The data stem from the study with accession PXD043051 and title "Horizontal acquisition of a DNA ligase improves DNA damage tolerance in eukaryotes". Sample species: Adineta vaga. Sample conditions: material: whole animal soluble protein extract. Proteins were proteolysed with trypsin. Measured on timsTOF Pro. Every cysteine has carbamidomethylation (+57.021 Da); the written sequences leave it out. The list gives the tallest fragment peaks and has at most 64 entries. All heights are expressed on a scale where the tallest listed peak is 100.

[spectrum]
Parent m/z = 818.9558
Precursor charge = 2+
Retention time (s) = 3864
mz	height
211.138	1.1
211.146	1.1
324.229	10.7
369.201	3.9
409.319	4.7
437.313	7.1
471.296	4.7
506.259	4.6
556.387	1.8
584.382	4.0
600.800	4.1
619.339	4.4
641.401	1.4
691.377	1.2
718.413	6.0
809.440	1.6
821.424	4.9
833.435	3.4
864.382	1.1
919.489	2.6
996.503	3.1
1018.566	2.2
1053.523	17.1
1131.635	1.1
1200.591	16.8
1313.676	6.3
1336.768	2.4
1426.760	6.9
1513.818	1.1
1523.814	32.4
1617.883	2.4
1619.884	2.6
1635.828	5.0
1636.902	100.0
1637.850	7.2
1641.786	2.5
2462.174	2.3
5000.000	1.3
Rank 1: IPLIFGYDVIHGHR 99%
PTMs: none; Molecular formula: C78H117N21O18; Precursor error: +5.2 ppm; Backbone bonds with an ion: 11 of 13; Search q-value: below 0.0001; Residues the ladder does not order: G12-R14
Explained peaks: 369.201 y3 | 506.259 y4 | 619.339 y5 | 718.413 y6 | 833.435 y7 | 996.503 y8 | 1053.523 y9 | 1200.591 y10 | 600.800 y10^2+ | 1313.676 y11 | 1426.760 y12 | 1523.814 y13 | 211.146 b2 | 324.229 b3 | 437.313 b4 | 584.382 b5 | 641.401 b6 | 919.489 b8 | 1018.566 b9 | 1131.635 b10 | 409.319 a4 | 556.387 a5 | 1636.902 parent | 471.296 internal PLIF | 691.377 internal PLIFGY